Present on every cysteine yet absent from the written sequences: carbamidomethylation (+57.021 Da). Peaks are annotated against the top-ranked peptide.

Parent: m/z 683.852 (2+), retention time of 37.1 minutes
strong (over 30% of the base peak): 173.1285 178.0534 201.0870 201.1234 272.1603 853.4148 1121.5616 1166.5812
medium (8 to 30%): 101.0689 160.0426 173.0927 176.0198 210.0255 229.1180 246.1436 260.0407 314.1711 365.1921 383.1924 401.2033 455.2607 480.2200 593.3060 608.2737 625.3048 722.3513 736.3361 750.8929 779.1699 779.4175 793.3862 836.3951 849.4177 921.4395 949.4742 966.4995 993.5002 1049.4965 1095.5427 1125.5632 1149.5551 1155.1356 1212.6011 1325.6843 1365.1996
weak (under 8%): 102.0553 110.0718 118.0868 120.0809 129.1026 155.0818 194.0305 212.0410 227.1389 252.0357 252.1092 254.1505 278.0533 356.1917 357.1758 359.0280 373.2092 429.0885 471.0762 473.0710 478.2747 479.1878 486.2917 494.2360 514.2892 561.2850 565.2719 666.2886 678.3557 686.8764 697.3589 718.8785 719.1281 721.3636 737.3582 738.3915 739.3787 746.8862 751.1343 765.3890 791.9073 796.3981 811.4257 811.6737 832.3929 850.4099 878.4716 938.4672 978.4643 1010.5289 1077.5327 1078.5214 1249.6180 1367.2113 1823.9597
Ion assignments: y1 +V (118.0868) | y2 +Q (246.1436) | y6 (739.3787) | y7 +G (796.3981) | y8 +G (853.4148) | y9 +L (966.4995) | y10 +E (1095.5427) | y11 +A (1166.5812) | b2 +SL (201.1234) | b3 +A (272.1603) | b4 +E (401.2033) | b5 +L (514.2892) | b8 +GGH (765.3890) | b8^2+ (383.1924) | b9 +L (878.4716) | b10 +D (993.5002) | b11 +Q (1121.5616) | b11^2+ (561.2850) | b12 +Q (1249.6180) | b12^2+ (625.3048) | y2-NH3 (229.1180) | y3-H2O (356.1917) | y3-NH3 (357.1758) | y6-H2O (721.3636) | y6-NH3 (722.3513) | y8-NH3 (836.3951) | y9-NH3 (949.4742) | y10-H2O (1077.5327) | y10-NH3 (1078.5214) | y11-NH3 (1149.5551) | b3-H2O (254.1505) | a2 (173.1285) | a4 (373.2092) | a5 (486.2917) | int. AE-CO (173.0927) | int. AE (201.0870) | int. GGH (252.1092) | int. LAE (314.1711) | int. LGGH (365.1921) | int. HLDQ (494.2360) | imm. E (102.0553) | imm. H (110.0718)
Peptide call: SLAELGGHLDQQV
Probability: 99%
Modified residues: none
Elemental formula: C58H95N17O21
Calculated mass: 1365.6888 Da
Explained intensity: 53%
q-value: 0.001
Source protein: Apolipoprotein A-IV (APOA4, P06727)
Protein's organism: Homo sapiens
Neutral mass: 1365.689 Da
Order not fixed by the main ion series: S1-L2

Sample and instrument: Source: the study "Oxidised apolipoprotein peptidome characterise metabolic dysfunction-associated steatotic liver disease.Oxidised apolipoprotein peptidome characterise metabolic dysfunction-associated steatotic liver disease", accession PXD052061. Organism(s): Homo sapiens. Sample conditions: material: serum. The peptides under study were measured in the absence of a protease digestion step. Spectrometer: Q Exactive.